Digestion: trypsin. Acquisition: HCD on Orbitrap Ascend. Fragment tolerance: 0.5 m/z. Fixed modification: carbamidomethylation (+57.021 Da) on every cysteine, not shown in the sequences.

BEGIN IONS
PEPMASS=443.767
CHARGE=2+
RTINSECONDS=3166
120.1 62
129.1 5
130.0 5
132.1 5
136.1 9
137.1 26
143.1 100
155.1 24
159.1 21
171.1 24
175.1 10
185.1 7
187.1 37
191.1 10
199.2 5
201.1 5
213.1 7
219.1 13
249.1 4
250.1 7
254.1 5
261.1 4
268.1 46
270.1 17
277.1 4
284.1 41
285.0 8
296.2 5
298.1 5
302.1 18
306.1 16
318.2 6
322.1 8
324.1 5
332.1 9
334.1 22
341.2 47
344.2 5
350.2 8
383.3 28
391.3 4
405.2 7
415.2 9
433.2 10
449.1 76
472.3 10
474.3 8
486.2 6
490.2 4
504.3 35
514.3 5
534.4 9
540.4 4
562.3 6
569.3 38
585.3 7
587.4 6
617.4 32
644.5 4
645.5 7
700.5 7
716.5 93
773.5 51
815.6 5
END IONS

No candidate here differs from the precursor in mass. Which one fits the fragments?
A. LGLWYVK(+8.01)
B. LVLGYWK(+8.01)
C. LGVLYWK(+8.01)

Option C: LGVLYWK(+8.01). How many b and y ions match? 7 for A, 6 for B and 9 for C.

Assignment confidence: confident, 99%
Explained peaks:
a2: 143.1
y5: 716.5
y6: 773.5
y2: 341.2
y3: 504.3
y4: 617.4
b4: 383.3
y1-H2O: 137.1
b2: 171.1
y1: 155.1
Imm-W: 159.1
b3: 270.1
Imm-Y: 136.1
y3-H2O: 486.2